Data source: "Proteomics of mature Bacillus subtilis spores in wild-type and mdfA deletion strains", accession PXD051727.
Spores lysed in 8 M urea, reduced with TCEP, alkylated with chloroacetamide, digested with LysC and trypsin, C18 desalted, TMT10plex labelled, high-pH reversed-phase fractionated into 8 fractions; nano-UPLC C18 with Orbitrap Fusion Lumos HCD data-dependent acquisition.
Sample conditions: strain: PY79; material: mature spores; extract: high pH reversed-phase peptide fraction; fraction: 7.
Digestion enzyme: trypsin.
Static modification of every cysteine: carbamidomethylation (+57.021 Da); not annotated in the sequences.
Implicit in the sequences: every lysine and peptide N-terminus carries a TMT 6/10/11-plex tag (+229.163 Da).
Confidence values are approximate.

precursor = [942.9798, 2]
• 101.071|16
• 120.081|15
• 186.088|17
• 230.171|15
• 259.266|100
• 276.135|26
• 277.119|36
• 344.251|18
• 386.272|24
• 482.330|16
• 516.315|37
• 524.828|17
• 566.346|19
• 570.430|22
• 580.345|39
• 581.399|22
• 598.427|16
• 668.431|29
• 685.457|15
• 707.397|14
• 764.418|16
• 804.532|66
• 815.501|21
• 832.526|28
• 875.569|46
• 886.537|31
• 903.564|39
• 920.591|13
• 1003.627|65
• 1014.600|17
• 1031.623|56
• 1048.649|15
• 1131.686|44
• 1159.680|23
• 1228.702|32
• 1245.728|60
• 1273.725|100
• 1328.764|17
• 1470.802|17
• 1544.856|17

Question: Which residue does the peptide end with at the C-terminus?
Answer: F (phenylalanine).

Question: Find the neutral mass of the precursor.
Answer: 1883.945 Da, where the mass equals 2 times (m/z − 1.00728).

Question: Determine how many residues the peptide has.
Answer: Its length is 15 residues.

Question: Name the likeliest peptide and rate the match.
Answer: RLVSFAQQNM(+15.99)GGGQF (confident)

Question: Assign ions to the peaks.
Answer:
b9: 1273.725
a5: 804.532
a7: 1003.627
a9: 1245.728
b7: 1031.623
a6: 875.569
a8: 1131.686
b8^2+: 580.345
b6: 903.564
b7^2+: 516.315
y2-17: 277.119
b6-17: 886.537
b4-17: 668.431
b5: 832.526
y2-18: 276.135
b1: 386.272
b8: 1159.680
b3-17: 581.399
a3: 570.430
b5-17: 815.501
b7-17: 1014.600
b12-64: 1470.802
GQ internal: 186.088
b2-17: 482.330
b3: 598.427
immonium Q: 101.071
b4: 685.457
immonium F: 120.081
tag ion: 230.171